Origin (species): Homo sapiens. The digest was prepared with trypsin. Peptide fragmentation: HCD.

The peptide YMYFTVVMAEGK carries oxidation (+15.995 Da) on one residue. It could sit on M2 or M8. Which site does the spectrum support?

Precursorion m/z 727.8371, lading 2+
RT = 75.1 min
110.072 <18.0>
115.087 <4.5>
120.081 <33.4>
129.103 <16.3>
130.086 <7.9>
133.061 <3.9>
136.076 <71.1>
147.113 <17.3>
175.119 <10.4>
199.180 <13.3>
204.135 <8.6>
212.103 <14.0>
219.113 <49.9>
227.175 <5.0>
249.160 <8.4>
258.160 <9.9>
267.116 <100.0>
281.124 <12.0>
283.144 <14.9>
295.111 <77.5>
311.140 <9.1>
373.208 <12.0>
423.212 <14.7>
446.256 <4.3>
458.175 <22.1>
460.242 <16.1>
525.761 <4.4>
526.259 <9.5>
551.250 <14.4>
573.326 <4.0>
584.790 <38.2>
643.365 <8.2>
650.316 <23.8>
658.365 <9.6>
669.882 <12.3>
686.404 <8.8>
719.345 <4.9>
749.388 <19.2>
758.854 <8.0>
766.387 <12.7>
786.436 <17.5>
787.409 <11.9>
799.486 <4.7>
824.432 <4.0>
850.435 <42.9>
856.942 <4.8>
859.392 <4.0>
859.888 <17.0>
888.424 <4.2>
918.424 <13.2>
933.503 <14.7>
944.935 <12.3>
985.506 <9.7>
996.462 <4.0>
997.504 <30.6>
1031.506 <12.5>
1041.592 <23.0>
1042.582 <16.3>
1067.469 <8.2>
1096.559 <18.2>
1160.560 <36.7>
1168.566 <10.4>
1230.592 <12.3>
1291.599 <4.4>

M8 carries the modification: YMYFTVVM(ox)AEGK. b2+ at 295.111, y8+ at 850.435 and y10+ at 1160.560 will fit M8 but will not fit M2.

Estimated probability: 99%
Assigned peaks: Imm-F = 120.081; y1-H2O+ = 129.103; y1-NH3+ = 130.086; Imm-Y = 136.076; y1+ = 147.113; y2+ = 204.135; a2+ = 267.116; internal YF-CO = 283.144; b2+ = 295.111; internal YF = 311.140; b3+ = 458.175; y5+ = 551.250; y6+ = 650.316; y7+ = 749.388; y8-CH4SO+ = 786.436; y8+ = 850.435; y9-CH4SO+ = 933.503; y9+ = 997.504; y10+ = 1160.560; y11+ = 1291.599